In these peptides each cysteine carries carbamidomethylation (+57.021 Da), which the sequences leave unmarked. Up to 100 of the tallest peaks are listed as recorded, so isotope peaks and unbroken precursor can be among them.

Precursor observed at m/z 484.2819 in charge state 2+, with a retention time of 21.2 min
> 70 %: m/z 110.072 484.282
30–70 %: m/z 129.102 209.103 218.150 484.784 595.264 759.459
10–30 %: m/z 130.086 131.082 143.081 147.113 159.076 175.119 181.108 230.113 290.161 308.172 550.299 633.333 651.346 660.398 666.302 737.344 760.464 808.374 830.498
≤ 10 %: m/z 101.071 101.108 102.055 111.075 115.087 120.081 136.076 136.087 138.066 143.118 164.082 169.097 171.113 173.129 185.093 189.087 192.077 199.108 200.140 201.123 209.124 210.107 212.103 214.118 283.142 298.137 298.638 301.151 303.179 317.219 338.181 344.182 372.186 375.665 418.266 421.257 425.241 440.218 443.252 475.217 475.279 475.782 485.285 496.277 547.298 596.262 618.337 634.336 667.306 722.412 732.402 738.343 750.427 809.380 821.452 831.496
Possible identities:
- HAVLETVAK - secure
Modifications: none; Chemical formula: C43H74N12O13; Calculated monoisotopic mass: 966.5498 Da; Precursor mass error: -0.6 ppm; Share of listed intensity explained: 71%; Measured neutral mass: 966.549 Da
Peak annotations: imm(K) at 101.11, imm(E) at 102.06, imm(H) at 110.07, imm(H) isotope at 111.08, y1-18 at 129.10, y1-17 at 130.09, int. AV-28 at 143.12, y1 at 147.11, int. AV at 171.11, a2 at 181.11, y2-18 at 200.14, y2-17 at 201.12, b2 at 209.10, b2 isotope at 210.11, y2 at 218.15, b3-18 at 290.16, b3 at 308.17, y3 at 317.22, int. LET at 344.18, y4 at 418.27, b4 at 421.26, int. VLET at 443.25, prec-18(2+) at 475.28, prec-18(2+) isotope at 475.78, prec(2+) at 484.28, prec(2+) isotope at 484.78, prec(2+) 2nd isotope at 485.29, b5 at 550.30, b6-18 at 633.33, b6-18 isotope at 634.34, b6 at 651.35, y6 at 660.40, b7-18 at 732.40, y7 at 759.46, y7 isotope at 760.46, b8 at 821.45, y8 at 830.50, y8 isotope at 831.50
Further peaks fit a co-eluting peptide: SAAAAPCYR (2+), giving b2 at 159.08, y1 at 175.12, b3 at 230.11, b4 at 301.15, y2 at 338.18, b5 at 372.19, y4 at 595.26, y5 at 666.30, y6 at 737.34, y7 at 808.37

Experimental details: Species: Toxoplasma gondii RH. Sample conditions: strain: RH Δku80 TATi; material: tachyzoites; treatment: biotin; dose: 150 µM; time: 24 h; medium: ED1 medium in human foreskin fibroblasts; extract: streptavidin pulldown. The proteins were cleaved with trypsin. The instrument used was Q Exactive.